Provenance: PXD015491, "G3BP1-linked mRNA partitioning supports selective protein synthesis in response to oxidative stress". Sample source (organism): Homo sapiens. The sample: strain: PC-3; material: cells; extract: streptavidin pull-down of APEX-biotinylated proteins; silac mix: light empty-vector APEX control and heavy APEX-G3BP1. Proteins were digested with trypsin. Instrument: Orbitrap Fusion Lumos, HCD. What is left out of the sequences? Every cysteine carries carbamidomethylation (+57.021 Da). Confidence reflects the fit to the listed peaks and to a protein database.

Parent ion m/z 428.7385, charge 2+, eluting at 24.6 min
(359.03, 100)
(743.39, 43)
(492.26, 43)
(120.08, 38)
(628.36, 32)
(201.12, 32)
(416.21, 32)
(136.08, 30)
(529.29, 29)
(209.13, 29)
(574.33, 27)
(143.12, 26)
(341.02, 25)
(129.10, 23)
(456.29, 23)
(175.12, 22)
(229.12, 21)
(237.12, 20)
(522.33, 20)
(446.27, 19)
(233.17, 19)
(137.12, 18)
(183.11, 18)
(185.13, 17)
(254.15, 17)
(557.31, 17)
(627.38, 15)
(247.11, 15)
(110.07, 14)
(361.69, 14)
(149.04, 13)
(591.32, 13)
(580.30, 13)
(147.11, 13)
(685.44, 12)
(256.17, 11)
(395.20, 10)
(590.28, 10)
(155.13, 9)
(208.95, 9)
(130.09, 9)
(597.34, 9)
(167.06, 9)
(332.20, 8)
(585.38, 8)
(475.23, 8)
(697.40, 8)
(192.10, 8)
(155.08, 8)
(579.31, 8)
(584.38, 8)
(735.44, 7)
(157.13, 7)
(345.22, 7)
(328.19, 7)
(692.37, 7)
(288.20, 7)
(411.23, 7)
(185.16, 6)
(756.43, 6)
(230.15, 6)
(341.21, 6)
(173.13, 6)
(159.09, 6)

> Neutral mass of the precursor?
That works out to 855.462 Da: (m/z − 1.00728) × 2.

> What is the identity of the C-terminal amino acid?
The residue is lysine (K).

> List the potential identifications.
LDVLCTK[Label:13C(6)15N(2)] [very high, 99%]

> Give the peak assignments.
m/z 137.12: y1-H2O
m/z 155.13: y1
m/z 201.12: a2
m/z 229.12: b2
m/z 256.17: y2
m/z 328.19: b3
m/z 416.21: y3
m/z 529.29: y4
m/z 628.36: y5
m/z 743.39: y6